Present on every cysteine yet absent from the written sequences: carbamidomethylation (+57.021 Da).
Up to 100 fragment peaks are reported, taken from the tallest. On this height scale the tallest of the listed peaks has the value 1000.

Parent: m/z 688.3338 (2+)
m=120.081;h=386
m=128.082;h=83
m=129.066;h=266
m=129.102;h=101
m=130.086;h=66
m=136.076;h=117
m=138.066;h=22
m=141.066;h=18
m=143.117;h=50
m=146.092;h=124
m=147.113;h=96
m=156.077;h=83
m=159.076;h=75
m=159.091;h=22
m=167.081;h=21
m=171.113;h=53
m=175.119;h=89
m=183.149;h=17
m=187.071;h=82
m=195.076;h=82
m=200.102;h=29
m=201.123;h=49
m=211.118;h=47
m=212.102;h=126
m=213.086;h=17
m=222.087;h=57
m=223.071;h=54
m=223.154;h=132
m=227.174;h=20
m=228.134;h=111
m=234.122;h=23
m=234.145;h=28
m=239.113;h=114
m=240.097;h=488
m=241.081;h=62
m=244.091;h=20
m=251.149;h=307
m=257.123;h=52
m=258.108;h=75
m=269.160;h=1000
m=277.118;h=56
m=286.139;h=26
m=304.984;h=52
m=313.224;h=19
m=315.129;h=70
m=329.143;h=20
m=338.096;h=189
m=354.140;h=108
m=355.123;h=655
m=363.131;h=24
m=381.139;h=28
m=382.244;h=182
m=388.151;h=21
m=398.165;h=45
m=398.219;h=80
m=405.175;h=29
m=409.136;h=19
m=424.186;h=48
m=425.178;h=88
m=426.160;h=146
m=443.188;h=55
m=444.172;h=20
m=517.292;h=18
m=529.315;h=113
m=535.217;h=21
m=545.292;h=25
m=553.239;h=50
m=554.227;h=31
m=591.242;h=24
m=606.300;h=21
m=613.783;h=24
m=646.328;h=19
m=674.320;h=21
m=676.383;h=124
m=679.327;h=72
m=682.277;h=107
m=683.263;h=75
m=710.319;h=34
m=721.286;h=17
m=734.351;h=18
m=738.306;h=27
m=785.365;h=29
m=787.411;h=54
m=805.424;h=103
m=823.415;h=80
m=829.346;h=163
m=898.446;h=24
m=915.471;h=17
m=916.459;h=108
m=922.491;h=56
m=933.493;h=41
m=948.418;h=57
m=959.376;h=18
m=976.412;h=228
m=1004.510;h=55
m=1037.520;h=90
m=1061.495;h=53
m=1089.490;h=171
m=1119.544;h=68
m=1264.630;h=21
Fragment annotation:
269.160 y2 +HL
382.244 y3 +L
529.315 y4 +F
676.383 y5 +F
805.424 y6 +E
933.493 y7 +Q
1004.510 y8 +A
1119.544 y9 +D
257.123 b2 +QQ
443.188 b4 +DA
251.149 y2-18
787.411 y6-18
915.471 y7-18
916.459 y7-17
239.113 b2-18
240.097 b2-17
354.140 b3-18
355.123 b3-17
425.178 b4-18
426.160 b4-17
553.239 b5-18
554.227 b5-17
682.277 b6-18
683.263 b6-17
829.346 b7-18
976.412 b8-18
1089.490 b9-18
613.783 b10-18^2
679.327 precursor-18^2
159.076 int DA-28
187.071 int DA
200.102 int AQ
244.091 int QD
258.108 int QE
277.118 int EF
315.129 int QDA
329.143 int AQE
398.219 int FLH
405.175 int QEF
424.186 int EFF
444.172 int DAQE
120.081 F immonium
Putative peptide: QQDAQEFFLHL
Confidence: firm, 99%
Molecular formula: C63H90N16O19
Theoretical neutral mass: 1374.6568 Da
Precursor error: -2.7 ppm
Matched intensity: 65%
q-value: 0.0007
Precursor neutral mass: 1374.653 Da
Cleavage: one end was not made by the enzyme
Order taken from the database: H10-L11

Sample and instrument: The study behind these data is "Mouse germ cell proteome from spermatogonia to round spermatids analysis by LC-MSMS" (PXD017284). Organism of origin: Mus musculus. The sample: material: male germ cells; time: round spermatids; fraction: fraction 1. Protein cleavage by trypsin. Tandem mass spectra were obtained on Q Exactive HF by means of HCD fragmentation.